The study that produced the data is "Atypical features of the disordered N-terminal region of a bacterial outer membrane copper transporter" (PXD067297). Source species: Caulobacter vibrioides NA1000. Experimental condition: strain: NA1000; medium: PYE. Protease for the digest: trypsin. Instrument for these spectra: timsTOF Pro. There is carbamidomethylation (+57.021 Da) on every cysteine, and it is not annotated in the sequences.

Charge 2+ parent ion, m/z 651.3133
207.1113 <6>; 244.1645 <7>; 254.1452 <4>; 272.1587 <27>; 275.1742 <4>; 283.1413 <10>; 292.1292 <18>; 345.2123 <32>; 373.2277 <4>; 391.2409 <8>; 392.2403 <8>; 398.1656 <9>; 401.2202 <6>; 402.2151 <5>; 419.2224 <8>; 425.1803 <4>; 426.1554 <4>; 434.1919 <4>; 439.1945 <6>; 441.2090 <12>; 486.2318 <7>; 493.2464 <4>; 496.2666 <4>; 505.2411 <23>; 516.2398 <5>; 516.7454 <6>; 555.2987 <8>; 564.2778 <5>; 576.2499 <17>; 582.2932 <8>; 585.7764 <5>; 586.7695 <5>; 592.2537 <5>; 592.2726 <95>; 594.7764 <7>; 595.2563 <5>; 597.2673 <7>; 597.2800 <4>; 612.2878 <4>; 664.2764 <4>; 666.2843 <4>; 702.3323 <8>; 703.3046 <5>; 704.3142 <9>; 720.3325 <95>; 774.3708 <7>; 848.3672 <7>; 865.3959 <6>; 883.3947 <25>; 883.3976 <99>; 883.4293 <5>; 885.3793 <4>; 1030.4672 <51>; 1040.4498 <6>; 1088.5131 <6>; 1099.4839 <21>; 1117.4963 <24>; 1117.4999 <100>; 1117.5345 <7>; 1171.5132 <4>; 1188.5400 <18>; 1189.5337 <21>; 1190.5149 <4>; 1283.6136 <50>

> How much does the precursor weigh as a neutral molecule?
Subtract 1.00728 from the m/z and multiply the result by 2: 1300.612 Da.

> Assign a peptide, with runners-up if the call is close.
IASFYQSCTPK (prob. 0.99)

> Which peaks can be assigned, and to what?
244.1645 y2, 345.2123 y3, 505.2411 y4, 592.2726 y5, 720.3325 y6, 883.3976 y7, 1030.4672 y8, 1117.4999 y9, 1188.5400 y10, 594.7764 y10^2, 272.1587 b3, 419.2224 b4, 582.2932 b5, 702.3323 y6-18, 703.3046 y6-17, 865.3959 y7-18, 1099.4839 y9-18, 1171.5132 y10-17, 585.7764 y10-18^2, 254.1452 b3-18, 401.2202 b4-18, 564.2778 b5-18, 1040.4498 b9-18, 292.1292 int. YQ, 439.1945 int. FYQ, 1189.5337 y10 iso1